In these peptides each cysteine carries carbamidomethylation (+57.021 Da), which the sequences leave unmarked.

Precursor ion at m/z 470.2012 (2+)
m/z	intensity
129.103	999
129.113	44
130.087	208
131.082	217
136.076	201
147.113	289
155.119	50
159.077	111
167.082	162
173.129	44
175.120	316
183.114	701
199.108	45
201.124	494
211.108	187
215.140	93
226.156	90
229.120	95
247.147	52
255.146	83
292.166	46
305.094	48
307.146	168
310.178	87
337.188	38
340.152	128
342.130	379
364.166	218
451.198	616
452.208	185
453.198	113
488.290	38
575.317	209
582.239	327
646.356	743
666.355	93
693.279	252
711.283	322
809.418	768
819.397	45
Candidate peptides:
- EVEMSGCK (confidence 0.99)
PTMs: only the fixed ones | Elemental formula: C36H62N10O15S2 | Precursor mass error: +4.4 ppm | Explained intensity: 44% | Cleavages seen: 6 of 7 | Residues whose order the peaks leave open: E1-V2
Matched peaks: y1 (147.113); y2 (307.146); y3 (364.166); y4 (451.198); y5 (582.239); y6 (711.283); b2 (229.120); y1-H2O (129.103); y1-NH3 (130.087); b2-H2O (211.108); b3-H2O (340.152); a2 (201.124); internal SGC (305.094)

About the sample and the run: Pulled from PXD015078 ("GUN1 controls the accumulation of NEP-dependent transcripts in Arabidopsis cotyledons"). organism=Arabidopsis thaliana. Proteolytic enzyme: trypsin. Acquired on Q Exactive.